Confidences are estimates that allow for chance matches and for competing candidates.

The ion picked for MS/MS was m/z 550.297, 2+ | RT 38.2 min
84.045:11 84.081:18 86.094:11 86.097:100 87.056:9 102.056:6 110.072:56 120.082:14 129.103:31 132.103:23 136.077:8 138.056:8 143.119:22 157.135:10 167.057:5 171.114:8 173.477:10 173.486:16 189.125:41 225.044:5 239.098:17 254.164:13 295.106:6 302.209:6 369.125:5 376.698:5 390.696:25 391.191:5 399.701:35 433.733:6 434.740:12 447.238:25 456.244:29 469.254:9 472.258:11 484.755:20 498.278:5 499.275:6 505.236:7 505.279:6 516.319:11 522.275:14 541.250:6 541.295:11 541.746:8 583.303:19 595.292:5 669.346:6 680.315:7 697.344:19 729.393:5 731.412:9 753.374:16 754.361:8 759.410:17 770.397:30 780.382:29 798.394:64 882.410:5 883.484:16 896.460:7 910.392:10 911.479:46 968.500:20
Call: RPSQNNTIGL - near certain
PTMs: none; Elemental formula: C45H78N16O16; Monoisotopic mass: 1098.5782 Da; Source protein: Integrator complex subunit 2 (INTS2, Q9H0H0); Location: 903-912; Species: Homo sapiens; Precursor neutral mass: 1098.579 Da; Order not fixed by the main ion series: R1-P2
Annotated peaks: 84.045 (Q-NH3 immonium) | 86.097 (L/I immonium) | 87.056 (N immonium) | 132.103 (y1+) | 171.114 (y2-H2O+) | 189.125 (y2+) | 254.164 (b2+) | 302.209 (y3+) | 390.696 (b7-H2O++) | 391.191 (b7-NH3++) | 399.701 (b7++) | 447.238 (b8-H2O++) | 456.244 (b8++) | 469.254 (b4+) | 484.755 (b9++) | 541.295 (precursor-H2O++) | 583.303 (b5+) | 669.346 (a6+) | 680.315 (b6-NH3+) | 697.344 (b6+) | 759.410 (y7+) | 770.397 (a7+) | 780.382 (b7-H2O+) | 798.394 (b7+) | 883.484 (a8+) | 911.479 (b8+) | 968.500 (b9+)

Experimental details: Species: Homo sapiens. Sample details: run type: fraction series; strain: SK-N-MC expressing HLA-A*02:01; material: cells; health: Ewing sarcoma; treatment: interferon gamma; dose: 100 IU/mL; time: 24 h; extract: HLA class I peptides (bb7.2 immunoprecipitation); fraction: 4. The spectra come from peptides that were not subjected to protease digestion. Spectra were acquired by HCD fragmentation; the instrument was Orbitrap Fusion.